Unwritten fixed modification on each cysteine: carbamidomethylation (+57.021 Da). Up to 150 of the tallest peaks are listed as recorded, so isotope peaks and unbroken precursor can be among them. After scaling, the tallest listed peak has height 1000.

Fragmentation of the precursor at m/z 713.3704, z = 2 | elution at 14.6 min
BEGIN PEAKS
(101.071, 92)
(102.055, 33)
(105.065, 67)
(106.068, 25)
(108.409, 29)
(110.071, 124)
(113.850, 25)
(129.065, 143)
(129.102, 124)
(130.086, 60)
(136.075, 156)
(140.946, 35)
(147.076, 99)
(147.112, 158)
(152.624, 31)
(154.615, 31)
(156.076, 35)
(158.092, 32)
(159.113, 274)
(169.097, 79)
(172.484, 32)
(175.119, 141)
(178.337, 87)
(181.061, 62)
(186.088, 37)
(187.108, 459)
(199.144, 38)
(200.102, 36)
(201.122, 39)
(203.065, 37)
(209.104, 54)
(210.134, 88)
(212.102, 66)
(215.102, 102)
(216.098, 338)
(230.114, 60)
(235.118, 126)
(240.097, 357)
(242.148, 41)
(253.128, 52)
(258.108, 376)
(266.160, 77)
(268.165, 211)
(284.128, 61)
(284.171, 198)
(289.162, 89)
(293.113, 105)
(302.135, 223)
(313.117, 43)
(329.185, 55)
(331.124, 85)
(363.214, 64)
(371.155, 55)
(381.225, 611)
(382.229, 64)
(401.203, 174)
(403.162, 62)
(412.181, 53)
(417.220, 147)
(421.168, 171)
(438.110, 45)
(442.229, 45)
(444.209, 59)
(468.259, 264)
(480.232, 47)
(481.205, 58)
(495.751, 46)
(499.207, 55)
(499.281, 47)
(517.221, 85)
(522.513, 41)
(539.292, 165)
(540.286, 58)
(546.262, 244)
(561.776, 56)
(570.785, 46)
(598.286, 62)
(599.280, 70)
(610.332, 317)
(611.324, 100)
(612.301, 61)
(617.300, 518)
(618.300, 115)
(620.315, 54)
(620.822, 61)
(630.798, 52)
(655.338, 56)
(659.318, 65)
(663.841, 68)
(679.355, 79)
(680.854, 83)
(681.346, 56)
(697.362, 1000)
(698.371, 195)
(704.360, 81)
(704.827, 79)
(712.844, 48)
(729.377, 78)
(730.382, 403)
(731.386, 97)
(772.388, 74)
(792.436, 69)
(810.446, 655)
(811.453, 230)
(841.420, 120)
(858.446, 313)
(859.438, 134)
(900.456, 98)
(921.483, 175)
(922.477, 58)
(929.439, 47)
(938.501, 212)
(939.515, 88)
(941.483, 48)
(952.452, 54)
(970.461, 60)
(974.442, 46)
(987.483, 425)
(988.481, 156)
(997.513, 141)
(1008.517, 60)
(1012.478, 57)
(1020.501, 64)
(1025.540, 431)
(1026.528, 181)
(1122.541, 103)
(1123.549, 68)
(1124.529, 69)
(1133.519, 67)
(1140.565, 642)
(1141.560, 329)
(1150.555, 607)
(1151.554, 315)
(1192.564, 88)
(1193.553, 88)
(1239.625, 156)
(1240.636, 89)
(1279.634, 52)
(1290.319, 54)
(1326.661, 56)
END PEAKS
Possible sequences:
* VSVDSQLSAASPHK | very high
Modifications: none
Monoisotopic mass: 1424.7260 Da
Precursor mass error: +0.2 ppm
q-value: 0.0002
From protein: Flagellar secretion chaperone FliS (fliS, Q9KQ65)
Protein positions: 11-24
Organism: Vibrio cholerae
Neutral mass: 1424.726 Da
Stretches of unproven order: none
Assignments:
m/z 101.071: Q immonium
m/z 110.071: H immonium
m/z 129.102: y1-H2O
m/z 130.086: y1-NH3
m/z 147.112: y1
m/z 159.113: a2
m/z 169.097: b2-H2O
m/z 187.108: b2
m/z 201.122: int. LS
m/z 203.065: int. DS
m/z 212.102: int. SAA-H2O
m/z 215.102: int. VD
m/z 216.098: int. SQ
m/z 230.114: int. SAA
m/z 235.118: int. PH
m/z 242.148: int. QL
m/z 266.160: y2-H2O
m/z 268.165: b3-H2O
m/z 284.171: y2
m/z 302.135: int. SVD
m/z 313.117: int. DSQ-H2O
m/z 331.124: int. DSQ
m/z 363.214: y3-H2O
m/z 381.225: y3
m/z 382.229: y3 iso1
m/z 401.203: b4
m/z 444.209: int. DSQL
m/z 468.259: y4
m/z 539.292: y5
m/z 561.776: y11-H2O²⁺
m/z 570.785: y11²⁺
m/z 598.286: b6-H2O
m/z 610.332: y6
m/z 611.324: y12-H2O²⁺
m/z 620.315: y12²⁺
m/z 620.822: y12²⁺ iso1
m/z 663.841: y13²⁺
m/z 679.355: y7-H2O
m/z 697.362: y7
m/z 698.371: y7 iso1
m/z 704.360: parent-H2O²⁺
m/z 729.377: b7
m/z 792.436: y8-H2O
m/z 810.446: y8
m/z 811.453: y8 iso1
m/z 921.483: y9-NH3
m/z 938.501: y9
m/z 1008.517: y10-NH3
m/z 1025.540: y10
m/z 1122.541: y11-H2O
m/z 1123.549: y11-H2O iso1
m/z 1140.565: y11
m/z 1141.560: y11 iso1
m/z 1239.625: y12
m/z 1240.636: y12 iso1
m/z 1279.634: b13
m/z 1326.661: y13

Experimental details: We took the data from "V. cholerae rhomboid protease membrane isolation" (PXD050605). Organism of origin: Vibrio cholerae O1 biovar El Tor str. N16961. Membrane fractions of Vibrio cholerae wild type, a glpG deletion mutant and an rssP insertion mutant were compared by label-free proteomics. The aim was to find proteins that need the rhomboid proteases GlpG or RssP for membrane localization. Experimental condition: strain: N16961; material: membrane fraction; fraction: gel band 10. Protease used: trypsin. The instrument in this experiment was Orbitrap Fusion Lumos.